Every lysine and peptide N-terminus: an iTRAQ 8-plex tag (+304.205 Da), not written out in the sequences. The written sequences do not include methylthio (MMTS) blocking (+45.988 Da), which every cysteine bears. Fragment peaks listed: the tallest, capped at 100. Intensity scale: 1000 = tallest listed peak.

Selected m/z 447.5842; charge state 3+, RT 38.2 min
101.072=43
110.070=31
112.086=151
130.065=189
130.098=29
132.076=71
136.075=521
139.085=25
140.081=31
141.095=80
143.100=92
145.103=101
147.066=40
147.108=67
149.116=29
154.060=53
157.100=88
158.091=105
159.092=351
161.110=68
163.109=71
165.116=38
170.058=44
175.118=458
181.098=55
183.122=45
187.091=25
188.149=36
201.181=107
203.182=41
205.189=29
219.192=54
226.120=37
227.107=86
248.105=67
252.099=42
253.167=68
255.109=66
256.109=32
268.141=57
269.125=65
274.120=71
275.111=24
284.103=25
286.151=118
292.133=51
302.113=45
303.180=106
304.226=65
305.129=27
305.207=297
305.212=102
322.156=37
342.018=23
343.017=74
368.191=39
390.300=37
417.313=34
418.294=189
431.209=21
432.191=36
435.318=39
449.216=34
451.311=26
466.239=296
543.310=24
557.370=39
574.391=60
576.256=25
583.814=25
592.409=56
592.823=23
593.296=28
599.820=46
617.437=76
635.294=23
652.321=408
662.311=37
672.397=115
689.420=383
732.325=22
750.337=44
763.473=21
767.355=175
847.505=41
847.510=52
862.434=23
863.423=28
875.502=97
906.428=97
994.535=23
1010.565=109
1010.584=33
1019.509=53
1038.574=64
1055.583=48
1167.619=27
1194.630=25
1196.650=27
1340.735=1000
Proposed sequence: IRDWYQR
Chance of being right: 0.99
Mass error: +0.3 ppm; Explained intensity: 59%; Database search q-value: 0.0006
Annotation: 101.07 -> immonium Q, 112.09 -> immonium R-NH3, 136.08 -> immonium Y, 158.09 -> y1-NH3, 159.09 -> immonium W, 175.12 -> y1, 274.12 -> int. DW-CO, 286.15 -> y2-NH3, 302.11 -> int. DW, 303.18 -> y2, 305.21 -> cleaved tag, 390.30 -> a1, 418.29 -> b1, 449.22 -> y3-NH3, 466.24 -> y3, 557.37 -> b2-NH3, 574.39 -> b2, 583.81 -> b6++, 635.29 -> y4-NH3, 652.32 -> y4, 672.40 -> b3-NH3, 689.42 -> b3, 767.36 -> y5, 847.51 -> a4, 875.50 -> b4, 906.43 -> y6-NH3, 1010.57 -> a5, 1038.57 -> b5, 1340.74 -> prec

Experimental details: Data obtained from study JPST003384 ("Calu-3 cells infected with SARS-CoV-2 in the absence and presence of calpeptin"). Species of origin: Homo sapiens. Experimental condition: strain: Calu-3; material: cells. Proteins were digested with trypsin. Acquired on TripleTOF 5600.